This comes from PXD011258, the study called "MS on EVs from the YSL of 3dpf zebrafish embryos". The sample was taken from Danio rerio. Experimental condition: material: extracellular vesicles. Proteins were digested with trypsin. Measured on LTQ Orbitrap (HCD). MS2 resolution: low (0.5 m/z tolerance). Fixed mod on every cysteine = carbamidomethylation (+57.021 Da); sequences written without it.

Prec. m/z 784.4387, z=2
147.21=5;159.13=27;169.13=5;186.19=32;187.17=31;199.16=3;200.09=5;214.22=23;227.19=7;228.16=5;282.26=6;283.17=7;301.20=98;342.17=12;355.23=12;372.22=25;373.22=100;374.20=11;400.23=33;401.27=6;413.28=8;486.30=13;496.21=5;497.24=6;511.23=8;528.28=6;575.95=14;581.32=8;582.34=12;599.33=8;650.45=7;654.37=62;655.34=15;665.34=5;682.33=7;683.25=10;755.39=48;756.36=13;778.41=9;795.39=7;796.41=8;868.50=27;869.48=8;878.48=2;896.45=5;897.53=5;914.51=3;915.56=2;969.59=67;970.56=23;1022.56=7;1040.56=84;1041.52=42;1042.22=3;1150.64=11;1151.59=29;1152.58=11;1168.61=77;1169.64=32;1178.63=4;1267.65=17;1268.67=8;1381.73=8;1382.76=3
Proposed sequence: SVNVQATITPALPEK, 99%
PTMs: none; Chemical formula: C69H118N18O23; Monoisotopic mass: 1566.8617 Da; Precursor mass error: +0.7 ppm; Bonds covered: 11 of 14; Specificity: one end was not made by the enzyme; Order taken from the database: S1-V2, P10-A11, P13-E14
Interpreted peaks: y1 = 147.21; a2 = 159.13; b2-H2O = 169.13; b3-H2O = 283.17; b3 = 301.20; y3-H2O = 355.23; a4 = 372.22; y3 = 373.22; y3 iso1 = 374.20; b4 = 400.23; b4 iso1 = 401.27; y4 = 486.30; b5-NH3 = 511.23; b5 = 528.28; y11-H2O²⁺ = 575.95; b6-H2O = 581.32; b6-NH3 = 582.34; b6 = 599.33; y6 = 654.37; y6 iso1 = 655.34; b7-H2O = 682.33; b7-NH3 = 683.25; y7 = 755.39; y7 iso1 = 756.36; b8-H2O = 795.39; b8-NH3 = 796.41; y8 = 868.50; y8 iso1 = 869.48; b9-H2O = 896.45; b9-NH3 = 897.53; b9 = 914.51; b9 iso1 = 915.56; y9 = 969.59; y9 iso1 = 970.56; y10-H2O = 1022.56; y10 = 1040.56; y10 iso1 = 1041.52; y11-H2O = 1150.64; y11-NH3 = 1151.59; y11-NH3 iso1 = 1152.58; y11 = 1168.61; y11 iso1 = 1169.64; b12-NH3 = 1178.63; y12 = 1267.65; y12 iso1 = 1268.67; y13 = 1381.73; y13 iso1 = 1382.76